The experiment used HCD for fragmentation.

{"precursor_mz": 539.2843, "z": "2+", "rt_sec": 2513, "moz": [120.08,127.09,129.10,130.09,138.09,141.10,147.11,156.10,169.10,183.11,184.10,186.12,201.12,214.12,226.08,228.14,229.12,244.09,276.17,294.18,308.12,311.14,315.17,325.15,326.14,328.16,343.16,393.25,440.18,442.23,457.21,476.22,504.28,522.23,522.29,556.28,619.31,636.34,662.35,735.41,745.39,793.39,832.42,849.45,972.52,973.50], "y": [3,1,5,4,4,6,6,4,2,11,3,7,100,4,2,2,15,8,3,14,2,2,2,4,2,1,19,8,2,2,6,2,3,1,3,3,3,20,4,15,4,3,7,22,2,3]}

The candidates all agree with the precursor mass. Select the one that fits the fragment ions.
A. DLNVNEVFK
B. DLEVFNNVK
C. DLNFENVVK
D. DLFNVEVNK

Choice A, DLNVNEVFK.

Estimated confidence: very high, 99%
Assigned peaks:
147.11  y1
294.18  y2
393.25  y3
522.29  y4
636.34  y5
735.41  y6
849.45  y7
229.12  b2
343.16  b3
442.23  b4
556.28  b5
129.10  y1-H2O
130.09  y1-NH3
276.17  y2-H2O
504.28  y4-H2O
619.31  y5-NH3
832.42  y7-NH3
325.15  b3-H2O
326.14  b3-NH3
201.12  a2
315.17  a3
186.12  int(NV-CO)
214.12  int(NV)
226.08  int(NE-H2O)
228.14  int(LN)
244.09  int(NE)
328.16  int(NVN)
457.21  int(NVNE)
120.08  imm(F)